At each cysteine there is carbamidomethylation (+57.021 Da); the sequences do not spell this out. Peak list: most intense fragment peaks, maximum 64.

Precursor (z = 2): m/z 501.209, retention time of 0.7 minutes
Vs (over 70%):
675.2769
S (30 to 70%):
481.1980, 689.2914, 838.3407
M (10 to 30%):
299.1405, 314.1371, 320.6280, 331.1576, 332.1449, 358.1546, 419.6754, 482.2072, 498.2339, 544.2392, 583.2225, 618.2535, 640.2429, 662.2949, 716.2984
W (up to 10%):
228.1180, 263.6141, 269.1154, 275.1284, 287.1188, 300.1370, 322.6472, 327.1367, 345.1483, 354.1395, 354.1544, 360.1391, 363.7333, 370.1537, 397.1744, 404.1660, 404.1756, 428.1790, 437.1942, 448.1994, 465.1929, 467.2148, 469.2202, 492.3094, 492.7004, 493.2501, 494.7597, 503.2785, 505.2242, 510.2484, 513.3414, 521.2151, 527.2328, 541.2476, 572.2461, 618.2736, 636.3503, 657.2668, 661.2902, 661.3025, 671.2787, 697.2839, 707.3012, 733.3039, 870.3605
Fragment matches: 287.1188 y_2, 299.1405 a_2, 327.1367 b_2, 332.1449 int GHH, 358.1546 b_6++, 419.6754 y_7++, 481.1980 y_4, 492.7004 precursor-NH3++, 521.2151 b_4, 618.2535 y_5, 675.2769 y_6, 697.2839 b_6-H2O, 838.3407 y_7
Sequences that fit:
1) YYGHHGHM, probability 0.98
Modifications: none | Formula: C45H56N14O11S | Calculated mass: 1000.3974 Da | Share of listed intensity explained: 42% | Bonds covered: 5 of 7

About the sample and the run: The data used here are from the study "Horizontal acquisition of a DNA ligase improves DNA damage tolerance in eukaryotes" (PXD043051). Species: Adineta vaga. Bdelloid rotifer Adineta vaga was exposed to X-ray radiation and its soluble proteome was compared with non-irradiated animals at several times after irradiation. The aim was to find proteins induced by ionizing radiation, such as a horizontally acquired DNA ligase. Recorded for this sample: material: whole animal soluble protein extract. Protein cleavage by trypsin. Which instrument? timsTOF Pro.